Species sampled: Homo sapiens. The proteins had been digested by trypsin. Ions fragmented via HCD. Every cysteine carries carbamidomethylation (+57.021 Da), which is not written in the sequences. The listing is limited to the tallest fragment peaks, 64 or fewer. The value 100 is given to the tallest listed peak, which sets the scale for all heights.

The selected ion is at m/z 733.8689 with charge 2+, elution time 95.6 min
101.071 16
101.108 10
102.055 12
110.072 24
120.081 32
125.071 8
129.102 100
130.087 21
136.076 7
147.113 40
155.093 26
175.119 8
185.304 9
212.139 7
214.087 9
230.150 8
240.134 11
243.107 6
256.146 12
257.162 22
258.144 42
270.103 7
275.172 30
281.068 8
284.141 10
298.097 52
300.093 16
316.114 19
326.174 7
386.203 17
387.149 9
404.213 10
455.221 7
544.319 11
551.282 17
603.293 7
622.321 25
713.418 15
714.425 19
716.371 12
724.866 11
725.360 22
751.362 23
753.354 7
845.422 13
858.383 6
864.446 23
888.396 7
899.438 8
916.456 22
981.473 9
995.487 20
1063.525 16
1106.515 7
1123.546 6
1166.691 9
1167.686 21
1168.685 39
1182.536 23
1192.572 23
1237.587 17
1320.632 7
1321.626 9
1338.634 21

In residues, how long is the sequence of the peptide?
Its length is 12 residues.

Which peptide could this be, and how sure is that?
KTNQMLEAFEQK
How sure: very high

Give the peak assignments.
y1 147.113
y2 275.172
y3 404.213
y4 551.282
y5 622.321
y6 751.362
y7 864.446
y8 995.487
y9 1123.546
y10 1237.587
y11 1338.634
b2 230.150
b5 603.293
b6 716.371
b7 845.422
b8 916.456
b9 1063.525
b10 1192.572
b11 1320.632
y1-H2O 129.102
y1-NH3 130.087
y2-H2O 257.162
y2-NH3 258.144
y3-H2O 386.203
y9-NH3 1106.515
b2-H2O 212.139
b4-NH3 455.221
b8-NH3 899.438
a1 101.108
p-H2O++ 724.866
p-NH3++ 725.360
int NQ 243.107
imm. Q 101.071
imm. E 102.055
imm. F 120.081
b11 13C 1321.626